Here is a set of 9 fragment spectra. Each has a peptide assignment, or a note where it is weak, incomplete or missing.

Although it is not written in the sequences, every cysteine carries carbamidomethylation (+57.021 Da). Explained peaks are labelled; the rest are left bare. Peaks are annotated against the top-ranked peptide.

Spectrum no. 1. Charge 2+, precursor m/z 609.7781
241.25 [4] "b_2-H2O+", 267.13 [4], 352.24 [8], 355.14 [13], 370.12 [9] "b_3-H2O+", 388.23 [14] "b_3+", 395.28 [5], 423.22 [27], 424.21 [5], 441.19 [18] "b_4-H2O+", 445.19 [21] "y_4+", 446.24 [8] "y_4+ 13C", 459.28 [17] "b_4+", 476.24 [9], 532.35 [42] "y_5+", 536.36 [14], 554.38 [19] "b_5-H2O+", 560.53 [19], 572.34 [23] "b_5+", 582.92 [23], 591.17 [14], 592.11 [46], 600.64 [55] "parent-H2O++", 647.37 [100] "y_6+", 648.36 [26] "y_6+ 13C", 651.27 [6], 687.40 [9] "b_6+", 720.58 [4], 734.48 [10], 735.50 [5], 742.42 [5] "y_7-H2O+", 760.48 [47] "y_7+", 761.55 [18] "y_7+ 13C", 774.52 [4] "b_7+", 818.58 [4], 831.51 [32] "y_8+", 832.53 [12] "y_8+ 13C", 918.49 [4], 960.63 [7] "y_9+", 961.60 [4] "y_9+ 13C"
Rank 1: [Acetyl]-ESEALDSPNSK
Match confidence: 0.80

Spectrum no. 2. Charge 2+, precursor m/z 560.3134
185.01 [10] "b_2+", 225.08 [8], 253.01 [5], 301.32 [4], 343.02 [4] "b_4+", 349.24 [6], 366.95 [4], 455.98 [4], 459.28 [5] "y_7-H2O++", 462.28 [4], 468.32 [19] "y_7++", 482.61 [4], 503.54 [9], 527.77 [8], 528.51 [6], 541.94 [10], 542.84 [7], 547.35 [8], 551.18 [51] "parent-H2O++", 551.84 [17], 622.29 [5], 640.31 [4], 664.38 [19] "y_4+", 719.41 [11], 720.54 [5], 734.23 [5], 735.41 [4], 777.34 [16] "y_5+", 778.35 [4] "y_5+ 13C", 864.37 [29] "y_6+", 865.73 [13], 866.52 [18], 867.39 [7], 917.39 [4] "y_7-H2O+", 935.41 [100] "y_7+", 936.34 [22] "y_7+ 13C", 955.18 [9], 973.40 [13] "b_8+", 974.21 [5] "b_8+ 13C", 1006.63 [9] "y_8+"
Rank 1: LAASLW[Dioxidation]LWK
Match confidence: 0.45
Alternative assignments: LAASLWLW[Dioxidation]K [0.40]
Source protein: Activity-dependent neuroprotector homeobox protein (ADNP, Q9H2P0)

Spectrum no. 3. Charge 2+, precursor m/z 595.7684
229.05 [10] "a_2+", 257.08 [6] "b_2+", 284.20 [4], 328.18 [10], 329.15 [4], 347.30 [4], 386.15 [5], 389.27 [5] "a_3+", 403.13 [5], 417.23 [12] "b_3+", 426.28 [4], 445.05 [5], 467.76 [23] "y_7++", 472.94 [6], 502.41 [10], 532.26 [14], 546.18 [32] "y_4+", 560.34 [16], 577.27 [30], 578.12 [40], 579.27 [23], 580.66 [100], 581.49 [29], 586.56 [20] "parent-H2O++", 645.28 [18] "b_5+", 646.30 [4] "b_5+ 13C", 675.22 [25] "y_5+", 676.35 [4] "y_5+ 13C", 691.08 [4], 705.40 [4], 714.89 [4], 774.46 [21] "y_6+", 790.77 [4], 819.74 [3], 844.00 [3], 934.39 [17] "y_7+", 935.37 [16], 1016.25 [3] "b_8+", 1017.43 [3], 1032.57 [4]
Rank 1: LE[Methyl]CVEPNCR
Match confidence: 0.80

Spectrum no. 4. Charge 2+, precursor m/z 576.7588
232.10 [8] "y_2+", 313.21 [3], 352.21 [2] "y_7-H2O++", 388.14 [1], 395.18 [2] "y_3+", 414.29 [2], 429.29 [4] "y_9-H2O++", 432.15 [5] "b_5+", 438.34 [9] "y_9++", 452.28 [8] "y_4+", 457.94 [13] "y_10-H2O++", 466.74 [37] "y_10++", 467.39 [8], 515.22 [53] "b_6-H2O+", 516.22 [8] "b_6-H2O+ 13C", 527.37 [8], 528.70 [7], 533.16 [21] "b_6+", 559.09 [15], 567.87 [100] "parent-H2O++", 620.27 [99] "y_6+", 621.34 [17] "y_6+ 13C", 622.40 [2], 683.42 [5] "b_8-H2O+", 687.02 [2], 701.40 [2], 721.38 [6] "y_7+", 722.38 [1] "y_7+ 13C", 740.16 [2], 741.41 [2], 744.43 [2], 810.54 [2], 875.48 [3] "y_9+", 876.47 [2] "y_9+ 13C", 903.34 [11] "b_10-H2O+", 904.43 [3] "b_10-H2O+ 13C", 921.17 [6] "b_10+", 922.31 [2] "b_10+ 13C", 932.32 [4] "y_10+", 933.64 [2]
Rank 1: GM[Dioxidation]GPGTPAGYGR
Match confidence: 0.85
Source protein: Splicing factor, proline- and glutamine-rich (SFPQ, P23246)

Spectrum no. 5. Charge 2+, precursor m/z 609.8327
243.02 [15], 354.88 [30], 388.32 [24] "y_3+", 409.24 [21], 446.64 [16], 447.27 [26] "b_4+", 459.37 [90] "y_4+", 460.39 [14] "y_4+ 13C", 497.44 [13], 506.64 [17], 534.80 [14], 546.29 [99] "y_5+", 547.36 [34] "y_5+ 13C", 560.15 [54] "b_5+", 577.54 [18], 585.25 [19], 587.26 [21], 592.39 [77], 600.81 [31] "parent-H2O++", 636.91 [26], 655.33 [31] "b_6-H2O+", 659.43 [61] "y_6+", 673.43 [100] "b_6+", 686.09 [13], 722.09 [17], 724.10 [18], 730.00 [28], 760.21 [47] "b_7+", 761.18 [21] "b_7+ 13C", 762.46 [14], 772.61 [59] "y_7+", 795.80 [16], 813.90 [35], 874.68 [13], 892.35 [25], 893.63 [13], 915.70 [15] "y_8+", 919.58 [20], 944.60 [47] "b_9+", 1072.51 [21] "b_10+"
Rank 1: SSEE[Methyl]LLSALQK
Match confidence: 0.80
Alternative assignments: SSE[Methyl]ELLSALQK [0.10]
Source protein: Unconventional myosin-VI (MYO6, Q9UM54)

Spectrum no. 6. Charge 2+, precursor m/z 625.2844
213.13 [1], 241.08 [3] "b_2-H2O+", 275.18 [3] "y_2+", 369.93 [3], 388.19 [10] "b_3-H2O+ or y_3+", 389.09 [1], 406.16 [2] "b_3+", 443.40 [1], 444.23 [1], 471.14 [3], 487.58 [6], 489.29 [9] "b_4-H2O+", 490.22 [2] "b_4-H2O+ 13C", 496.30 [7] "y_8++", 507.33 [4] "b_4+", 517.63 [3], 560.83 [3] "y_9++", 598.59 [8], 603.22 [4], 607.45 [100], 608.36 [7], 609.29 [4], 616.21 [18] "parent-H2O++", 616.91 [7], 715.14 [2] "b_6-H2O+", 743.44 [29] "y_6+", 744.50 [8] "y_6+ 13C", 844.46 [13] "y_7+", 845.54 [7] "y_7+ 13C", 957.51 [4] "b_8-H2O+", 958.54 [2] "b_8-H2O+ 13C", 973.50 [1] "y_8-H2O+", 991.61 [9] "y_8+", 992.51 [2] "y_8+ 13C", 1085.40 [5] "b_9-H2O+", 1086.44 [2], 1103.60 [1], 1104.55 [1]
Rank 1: [Acetyl]-SEM[Oxidation]TPEELQK
Match confidence: 0.80

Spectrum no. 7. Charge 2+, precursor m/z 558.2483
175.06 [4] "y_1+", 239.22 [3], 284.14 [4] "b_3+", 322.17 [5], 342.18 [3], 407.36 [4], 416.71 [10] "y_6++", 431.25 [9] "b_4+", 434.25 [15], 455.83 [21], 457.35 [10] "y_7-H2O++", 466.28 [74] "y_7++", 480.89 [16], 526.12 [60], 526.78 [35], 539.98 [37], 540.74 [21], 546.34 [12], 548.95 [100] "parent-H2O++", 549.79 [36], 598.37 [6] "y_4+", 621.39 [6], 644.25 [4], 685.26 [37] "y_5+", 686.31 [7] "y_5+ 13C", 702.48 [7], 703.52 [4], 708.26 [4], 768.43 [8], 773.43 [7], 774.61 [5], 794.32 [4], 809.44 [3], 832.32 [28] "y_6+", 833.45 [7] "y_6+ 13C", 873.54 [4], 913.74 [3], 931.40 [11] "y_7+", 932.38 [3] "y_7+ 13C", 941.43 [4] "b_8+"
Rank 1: LAVM[Oxidation]SM[Dioxidation]EMR
Match confidence: 0.60
Alternative assignments: LAVM[Oxidation]SMEM[Dioxidation]R [0.30]
Source protein: Transformation/transcription domain-associated protein (TRRAP, Q9Y4A5)

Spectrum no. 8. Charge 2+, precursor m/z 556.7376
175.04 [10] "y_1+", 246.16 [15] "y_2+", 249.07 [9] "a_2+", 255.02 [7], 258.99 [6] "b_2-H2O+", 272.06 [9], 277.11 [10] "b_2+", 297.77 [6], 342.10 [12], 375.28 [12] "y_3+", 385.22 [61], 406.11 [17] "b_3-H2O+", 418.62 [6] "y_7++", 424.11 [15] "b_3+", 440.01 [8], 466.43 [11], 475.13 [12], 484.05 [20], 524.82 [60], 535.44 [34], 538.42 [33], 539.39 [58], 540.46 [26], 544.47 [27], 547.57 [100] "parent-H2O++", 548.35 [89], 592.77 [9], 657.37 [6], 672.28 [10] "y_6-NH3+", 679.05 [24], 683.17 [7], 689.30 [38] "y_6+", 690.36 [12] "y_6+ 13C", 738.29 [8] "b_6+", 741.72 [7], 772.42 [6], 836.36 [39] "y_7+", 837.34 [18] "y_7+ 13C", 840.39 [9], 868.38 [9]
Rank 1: [Delta:H(2)C(2)]-YSM[Oxidation]QGEEAR
Match confidence: 0.70

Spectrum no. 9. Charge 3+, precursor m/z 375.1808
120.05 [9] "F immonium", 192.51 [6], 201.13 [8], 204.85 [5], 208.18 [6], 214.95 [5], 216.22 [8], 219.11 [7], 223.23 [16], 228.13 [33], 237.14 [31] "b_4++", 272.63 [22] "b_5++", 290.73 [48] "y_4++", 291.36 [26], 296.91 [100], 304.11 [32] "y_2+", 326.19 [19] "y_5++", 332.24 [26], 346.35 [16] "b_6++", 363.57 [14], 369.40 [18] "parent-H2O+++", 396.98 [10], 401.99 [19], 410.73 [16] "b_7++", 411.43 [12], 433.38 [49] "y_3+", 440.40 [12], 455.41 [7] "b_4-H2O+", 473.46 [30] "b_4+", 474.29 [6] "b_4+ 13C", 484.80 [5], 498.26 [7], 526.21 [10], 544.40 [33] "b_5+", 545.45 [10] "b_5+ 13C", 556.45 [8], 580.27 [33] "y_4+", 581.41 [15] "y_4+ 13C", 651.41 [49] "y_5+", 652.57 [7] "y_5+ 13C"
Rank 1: [Delta:H(2)C(2)]-HHTAAFEER
Match confidence: 0.85
Source protein: Plectin (PLEC, Q15149)

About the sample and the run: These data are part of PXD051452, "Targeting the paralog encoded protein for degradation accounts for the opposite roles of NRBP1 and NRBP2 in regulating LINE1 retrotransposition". The analysed material came from Homo sapiens. The enzyme used for digestion was trypsin. Fragment masses are of low resolution, good to about 0.5 m/z.